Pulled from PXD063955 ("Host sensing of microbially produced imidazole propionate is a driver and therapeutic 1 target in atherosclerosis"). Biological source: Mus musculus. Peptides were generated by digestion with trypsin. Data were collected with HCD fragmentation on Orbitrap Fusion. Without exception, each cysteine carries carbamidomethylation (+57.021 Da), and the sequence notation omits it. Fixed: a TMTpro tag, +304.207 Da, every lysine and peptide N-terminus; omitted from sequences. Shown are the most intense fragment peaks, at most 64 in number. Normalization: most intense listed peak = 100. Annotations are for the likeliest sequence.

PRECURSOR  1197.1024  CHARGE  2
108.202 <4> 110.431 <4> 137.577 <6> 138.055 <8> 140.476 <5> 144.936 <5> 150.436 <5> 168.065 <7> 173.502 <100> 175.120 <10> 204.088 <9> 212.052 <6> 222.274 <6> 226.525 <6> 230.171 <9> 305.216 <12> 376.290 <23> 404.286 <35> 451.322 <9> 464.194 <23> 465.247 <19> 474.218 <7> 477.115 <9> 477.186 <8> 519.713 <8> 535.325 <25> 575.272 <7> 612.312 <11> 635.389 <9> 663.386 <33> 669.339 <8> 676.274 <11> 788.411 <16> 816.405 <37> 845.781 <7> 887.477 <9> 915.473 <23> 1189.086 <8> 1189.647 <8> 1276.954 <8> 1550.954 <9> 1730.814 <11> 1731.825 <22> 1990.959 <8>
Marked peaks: 175.12: y1; 464.19: y3; 676.27: y5; 1730.81: y14; 404.29: b1; 535.33: b2; 663.39: b3; 376.29: a1; 635.39: a3; 305.22: tag ion
Ranking:
1. VMQPQILEVNFNPDCER (0.90)
Modified residues: only the fixed ones
Calculated monoisotopic mass: 2392.1840 Da
Mass error: +2.6 ppm
Share of listed intensity explained: 31%
Protein: Tubulin--tyrosine ligase-like protein 12 (Ttll12, Q3UDE2)
Taxon: Mus musculus